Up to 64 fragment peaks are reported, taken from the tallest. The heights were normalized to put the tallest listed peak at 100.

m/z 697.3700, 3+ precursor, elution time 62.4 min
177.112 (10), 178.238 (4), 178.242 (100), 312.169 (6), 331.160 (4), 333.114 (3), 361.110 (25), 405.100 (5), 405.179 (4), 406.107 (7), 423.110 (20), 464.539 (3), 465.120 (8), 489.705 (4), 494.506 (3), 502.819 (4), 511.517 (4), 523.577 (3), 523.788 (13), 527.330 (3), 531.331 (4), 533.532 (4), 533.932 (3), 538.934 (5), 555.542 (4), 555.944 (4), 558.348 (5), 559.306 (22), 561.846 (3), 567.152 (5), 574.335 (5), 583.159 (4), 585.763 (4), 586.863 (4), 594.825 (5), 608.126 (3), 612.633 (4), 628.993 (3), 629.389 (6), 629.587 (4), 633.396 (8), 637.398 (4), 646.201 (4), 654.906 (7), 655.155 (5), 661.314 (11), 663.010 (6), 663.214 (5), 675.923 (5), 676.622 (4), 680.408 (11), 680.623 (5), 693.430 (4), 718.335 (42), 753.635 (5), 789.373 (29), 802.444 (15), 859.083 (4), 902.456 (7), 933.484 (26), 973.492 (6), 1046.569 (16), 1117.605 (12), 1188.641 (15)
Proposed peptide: [-17.0265]-QVHLLLDMLAAIAGPENSSK
Assignment confidence: good
Modified residues: cyclisation to pyroglutamate on the N-terminus | Monoisotopic mass: 2089.0878 Da | Precursor error: +0.2 ppm | Intensity explained: 38% | Bond coverage: 9 of 19 | Organism: Homo sapiens | Neutral mass: 2089.088 Da
Annotation:
177.112 10 none
178.238 4 none
178.242 100 none
312.169 6 none
331.160 4 y(6)++
333.114 3 none
361.110 25 none
405.100 5 none
405.179 4 none
406.107 7 none
423.110 20 none
464.539 3 none
465.120 8 none
489.705 4 none
494.506 3 none
502.819 4 none
511.517 4 none
523.577 3 none
523.788 13 b(9)++
527.330 3 none
531.331 4 none
533.532 4 none
533.932 3 none
538.934 5 none
555.542 4 none
555.944 4 none
558.348 5 none
559.306 22 b(10)++
561.846 3 none
567.152 5 none
574.335 5 b(5)+
583.159 4 none
585.763 4 none
586.863 4 none
594.825 5 b(11)++
608.126 3 none
612.633 4 none
628.993 3 none
629.389 6 none
629.587 4 none
633.396 8 none
637.398 4 none
646.201 4 none
654.906 7 none
655.155 5 none
661.314 11 y(6)+
663.010 6 none
663.214 5 none
675.923 5 none
676.622 4 none
680.408 11 none
680.623 5 none
693.430 4 none
718.335 42 y(7)+
753.635 5 none
789.373 29 y(8)+
802.444 15 b(7)+
859.083 4 none
902.456 7 y(9)+
933.484 26 b(8)+
973.492 6 y(10)+
1046.569 16 b(9)+
1117.605 12 b(10)+
1188.641 15 b(11)+

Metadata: Derived from Homo sapiens. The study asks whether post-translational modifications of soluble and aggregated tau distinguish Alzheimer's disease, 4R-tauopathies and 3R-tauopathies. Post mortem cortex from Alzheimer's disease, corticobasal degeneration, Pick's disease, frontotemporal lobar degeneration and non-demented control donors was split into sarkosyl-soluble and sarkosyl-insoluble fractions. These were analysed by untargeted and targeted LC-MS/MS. Sample conditions: material: post mortem brain cortex. The proteins were cleaved with trypsin. Fragment spectra were generated by HCD and measured on Orbitrap Fusion Lumos.